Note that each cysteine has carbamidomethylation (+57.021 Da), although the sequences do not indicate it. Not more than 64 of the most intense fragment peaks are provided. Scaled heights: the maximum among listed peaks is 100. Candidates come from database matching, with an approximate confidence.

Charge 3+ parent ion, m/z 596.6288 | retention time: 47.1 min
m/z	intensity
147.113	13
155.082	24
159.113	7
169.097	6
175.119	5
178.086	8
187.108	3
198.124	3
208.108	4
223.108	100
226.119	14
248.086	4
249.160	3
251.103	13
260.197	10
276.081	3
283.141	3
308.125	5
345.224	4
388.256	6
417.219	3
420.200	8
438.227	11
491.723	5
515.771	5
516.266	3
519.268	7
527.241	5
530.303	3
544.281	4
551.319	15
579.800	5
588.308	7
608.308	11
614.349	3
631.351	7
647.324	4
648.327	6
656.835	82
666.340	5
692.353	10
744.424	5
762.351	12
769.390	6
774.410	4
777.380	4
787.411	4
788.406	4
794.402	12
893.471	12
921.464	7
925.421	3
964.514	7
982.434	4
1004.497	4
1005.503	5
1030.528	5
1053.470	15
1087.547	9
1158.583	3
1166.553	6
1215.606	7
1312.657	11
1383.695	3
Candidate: SYGPAPGAGHVQDYGALK (prob. 99%)
Mods: none; Monoisotopic mass: 1786.8638 Da; Precursor error: +0.4 ppm; Share of listed intensity explained: 72%; Bond coverage: 15 of 17; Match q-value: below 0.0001; Protein match: Isoform 2 of Aminoacyl tRNA synthase complex-interacting multifunctional protein 2 (AIMP2, Q13155-2); Location: 34-51; Observed mass: 1786.865 Da; Stretches of unproven order: S1-Y2, G15-A16
Fragment matches:
- y1, 147.113
- y2, 260.197
- y4, 388.256
- y5, 551.319
- y6, 666.340
- y7, 794.402
- y8, 893.471
- y9, 1030.528
- y9++, 515.771
- y10, 1087.547
- y10++, 544.281
- y11, 1158.583
- y11++, 579.800
- y12, 1215.606
- y12++, 608.308
- y13, 1312.657
- y13++, 656.835
- y14, 1383.695
- y14++, 692.353
- y16++, 769.390
- b2, 251.103
- b3, 308.125
- y6-H2O, 648.327
- y7-NH3, 777.380
- y8-H2O++, 438.227
- a2, 223.108
- int(GP), 155.082
- int(PA), 169.097
- int(GPA), 226.119
- int(PGAG), 283.141
- int(PGAGH), 420.200
- int(PGAGHV), 519.268

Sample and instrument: The sample material stems from Homo sapiens. Sample details: strain: OSU-CLL; material: cells; treatment: alkyne-tagged analog 19; time: 2 h; extract: click-chemistry biotin azide streptavidin pull-down, tryptic digest. Digested with trypsin. MS instrument: Orbitrap Fusion Lumos | fragmentation: HCD.